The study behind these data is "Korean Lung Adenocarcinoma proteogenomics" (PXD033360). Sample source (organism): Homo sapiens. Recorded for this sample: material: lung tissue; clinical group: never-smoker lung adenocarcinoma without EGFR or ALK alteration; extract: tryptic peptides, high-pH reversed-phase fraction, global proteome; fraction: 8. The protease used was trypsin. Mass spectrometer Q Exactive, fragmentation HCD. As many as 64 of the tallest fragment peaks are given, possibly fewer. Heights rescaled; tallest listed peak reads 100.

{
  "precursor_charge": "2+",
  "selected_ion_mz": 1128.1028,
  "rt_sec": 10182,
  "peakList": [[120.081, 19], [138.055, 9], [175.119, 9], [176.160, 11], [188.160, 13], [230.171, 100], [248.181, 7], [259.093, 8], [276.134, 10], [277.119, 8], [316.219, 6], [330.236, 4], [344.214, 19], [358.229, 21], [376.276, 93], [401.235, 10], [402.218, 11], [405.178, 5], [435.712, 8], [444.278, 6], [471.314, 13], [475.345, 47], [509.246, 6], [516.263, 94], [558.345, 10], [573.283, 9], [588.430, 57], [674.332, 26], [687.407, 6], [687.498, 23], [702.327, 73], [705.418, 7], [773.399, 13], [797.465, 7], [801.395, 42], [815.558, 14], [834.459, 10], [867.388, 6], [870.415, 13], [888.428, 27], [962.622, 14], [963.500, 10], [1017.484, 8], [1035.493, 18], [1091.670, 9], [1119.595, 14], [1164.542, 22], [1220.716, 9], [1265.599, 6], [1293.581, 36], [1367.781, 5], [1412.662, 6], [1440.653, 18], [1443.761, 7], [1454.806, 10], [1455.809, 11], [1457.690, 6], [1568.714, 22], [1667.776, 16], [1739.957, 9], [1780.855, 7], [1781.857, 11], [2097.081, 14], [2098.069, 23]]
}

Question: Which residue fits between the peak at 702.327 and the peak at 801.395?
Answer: gap=99.068; residue=valine (V); residue mass=99.068

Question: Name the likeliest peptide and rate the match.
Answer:
1. (tmt)-NGDGEVSFEEFQVLVK(tmt) | 99%

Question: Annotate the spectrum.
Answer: 376.28 (y1), 475.35 (y2), 588.43 (y3), 687.50 (y4), 815.56 (y5), 962.62 (y6), 1091.67 (y7), 1220.72 (y8), 1367.78 (y9), 1454.81 (y10), 1739.96 (y13), 344.21 (b1), 401.24 (b2), 516.26 (b3), 573.28 (b4), 702.33 (b5), 801.40 (b6), 888.43 (b7), 1035.49 (b8), 1164.54 (b9), 1293.58 (b10), 1440.65 (b11), 1568.71 (b12), 1667.78 (b13), 1780.86 (b14), 870.42 (b7-18), 1017.48 (b8-18), 316.22 (a1), 674.33 (a5), 773.40 (a6), 1412.66 (a11), 1119.60 (precursor-17^2), 259.09 (internal EE), 276.13 (internal FQ), 277.12 (internal FE), 405.18 (internal EFQ), 120.08 (immonium F), 230.17 (tag ion), 1455.81 (y10 M+1), 1781.86 (b14 M+1)